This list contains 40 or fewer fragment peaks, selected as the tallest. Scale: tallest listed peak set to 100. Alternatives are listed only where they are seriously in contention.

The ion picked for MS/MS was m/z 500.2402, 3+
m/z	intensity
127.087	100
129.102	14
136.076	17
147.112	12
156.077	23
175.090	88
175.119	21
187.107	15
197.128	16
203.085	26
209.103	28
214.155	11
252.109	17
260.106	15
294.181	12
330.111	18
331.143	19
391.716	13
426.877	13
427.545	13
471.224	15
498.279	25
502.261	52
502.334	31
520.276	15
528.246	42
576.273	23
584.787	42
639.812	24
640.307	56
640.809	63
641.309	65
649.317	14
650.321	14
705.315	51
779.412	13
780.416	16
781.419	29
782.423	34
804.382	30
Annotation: y1+ 175.119, y5+ 576.273, y6+ 705.315, y7+ 804.382, y8++ 471.224, y10++ 528.246, y11++ 584.787, b2+ 203.085, b3+ 331.143, y12-H2O++ 639.812, y12-NH3++ 640.307, a2+ 175.090, GGH internal 252.109, y12-NH3++ M+1 640.809, y12-NH3++ M+2 641.309
Sequence: AMQLGGHVEASNER (confident, 99%)
Modified residues: none; Chemical formula: C60H99N21O22S; Monoisotopic mass: 1497.6994 Da; Organism: Escherichia coli; Precursor neutral mass: 1497.699 Da; Residues the ladder does not order: A1-M2, A10-E13

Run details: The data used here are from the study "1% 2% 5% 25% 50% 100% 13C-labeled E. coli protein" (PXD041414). The sample was taken from Escherichia coli. Recorded for this sample: material: cells; medium: M9 minimal medium with glucose; extract: TCA-acetone protein extract, FASP tryptic digest; treatment: 13C-glucose labelling; dose: 5% 13C atom abundance. Peptides were generated by digestion with trypsin. Acquired on Orbitrap Fusion with HCD.